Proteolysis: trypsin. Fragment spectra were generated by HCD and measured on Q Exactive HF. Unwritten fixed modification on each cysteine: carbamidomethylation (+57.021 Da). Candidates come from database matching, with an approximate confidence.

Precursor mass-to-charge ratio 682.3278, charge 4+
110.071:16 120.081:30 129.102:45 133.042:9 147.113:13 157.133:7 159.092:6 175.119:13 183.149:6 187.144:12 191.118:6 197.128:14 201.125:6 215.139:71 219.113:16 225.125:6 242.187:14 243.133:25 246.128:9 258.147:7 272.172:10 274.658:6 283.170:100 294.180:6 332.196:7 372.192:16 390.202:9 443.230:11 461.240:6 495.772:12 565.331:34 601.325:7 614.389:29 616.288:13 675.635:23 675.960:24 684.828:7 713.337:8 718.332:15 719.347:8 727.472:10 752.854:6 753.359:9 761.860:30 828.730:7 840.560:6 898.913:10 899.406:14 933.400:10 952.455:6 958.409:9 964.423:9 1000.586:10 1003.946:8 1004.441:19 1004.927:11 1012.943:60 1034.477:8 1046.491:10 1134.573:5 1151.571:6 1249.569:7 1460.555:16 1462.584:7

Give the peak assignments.
175.119 y1
272.172 y2
565.331 y4
283.170 y4²⁺
616.288 y9²⁺
684.828 y10²⁺
713.337 y11²⁺
761.860 y12²⁺
898.913 y14²⁺
964.423 y15²⁺
1012.943 y16²⁺
675.635 y16³⁺
718.332 y17³⁺
828.730 y20³⁺
243.133 b2
390.202 b3
461.240 b4
274.658 y4-NH3²⁺
752.854 y12-H2O²⁺
753.359 y12-NH3²⁺
1003.946 y16-H2O²⁺
1004.441 y16-NH3²⁺
225.125 b2-H2O
372.192 b3-H2O
443.230 b4-H2O
215.139 a2
191.118 int. FA-CO
219.113 int. FA
242.187 int. LK
332.196 int. LFA
110.071 immonium H
120.081 immonium F
133.042 immonium C(cam)

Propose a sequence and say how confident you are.
ELFALKPMNCPGHCLMFDHRPR (confidence 0.99)

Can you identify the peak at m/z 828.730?
m/z 828.730: y20³⁺, the last 20 residues (FALKPMNCPGHCLMFDHRPR), charge 3+.

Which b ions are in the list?
b2, b3 and b4.